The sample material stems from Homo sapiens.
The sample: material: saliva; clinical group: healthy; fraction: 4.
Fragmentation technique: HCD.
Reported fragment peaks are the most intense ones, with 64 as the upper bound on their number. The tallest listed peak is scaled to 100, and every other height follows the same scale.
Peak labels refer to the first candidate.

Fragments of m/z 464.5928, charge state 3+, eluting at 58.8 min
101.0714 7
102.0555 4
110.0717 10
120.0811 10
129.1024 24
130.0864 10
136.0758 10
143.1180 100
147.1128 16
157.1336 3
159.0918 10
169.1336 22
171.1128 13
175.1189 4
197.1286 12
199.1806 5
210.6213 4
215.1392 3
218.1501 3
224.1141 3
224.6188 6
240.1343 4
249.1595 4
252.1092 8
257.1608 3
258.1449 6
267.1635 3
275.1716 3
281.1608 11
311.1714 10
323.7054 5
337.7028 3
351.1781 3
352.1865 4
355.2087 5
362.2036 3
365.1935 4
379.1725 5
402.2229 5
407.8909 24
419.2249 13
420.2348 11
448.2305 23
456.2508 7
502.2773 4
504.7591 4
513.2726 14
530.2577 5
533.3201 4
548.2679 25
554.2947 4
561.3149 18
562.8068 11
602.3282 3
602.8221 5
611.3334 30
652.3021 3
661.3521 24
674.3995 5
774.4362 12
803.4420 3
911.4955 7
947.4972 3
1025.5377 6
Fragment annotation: y1 +K = 147.1128 | y2 +Q = 275.1716 | y3 +S = 362.2036 | y4 +G = 419.2249 | y5 +E = 548.2679 | y6 +I = 661.3521 | y7 +L = 774.4362 | y8 +H = 911.4955 | y8++ = 456.2508 | y9 +N = 1025.5377 | y9++ = 513.2726 | y10++ +V = 562.8068 | y11++ +P = 611.3334 | y11+++ = 407.8909 | b2 +GI = 171.1128 | y1-H2O = 129.1024 | y1-NH3 = 130.0864 | y2-H2O = 257.1608 | y2-NH3 = 258.1449 | y5-H2O = 530.2577 | y9-NH3++ = 504.7591 | y10-NH3++ = 554.2947 | y11-H2O++ = 602.3282 | y11-NH3++ = 602.8221 | a2 = 143.1180 | internal PV-CO = 169.1336 | internal PV = 197.1286 | internal NH-CO = 224.1141 | internal NH = 252.1092 | internal PVN = 311.1714 | internal VNH = 351.1781 | internal NHL = 365.1935 | internal PVNH = 448.2305 | internal PVNHL = 561.3149 | internal PVNHLI = 674.3995 | imm. Q = 101.0714 | imm. E = 102.0555 | imm. H = 110.0717
Top hit: GIPVNHLIEGSQK, very high, 99%
Calculated mass: 1390.7569 Da
Intensity explained: 79%
Observed mass: 1390.757 Da
Order not fixed by the main ion series: G1-I2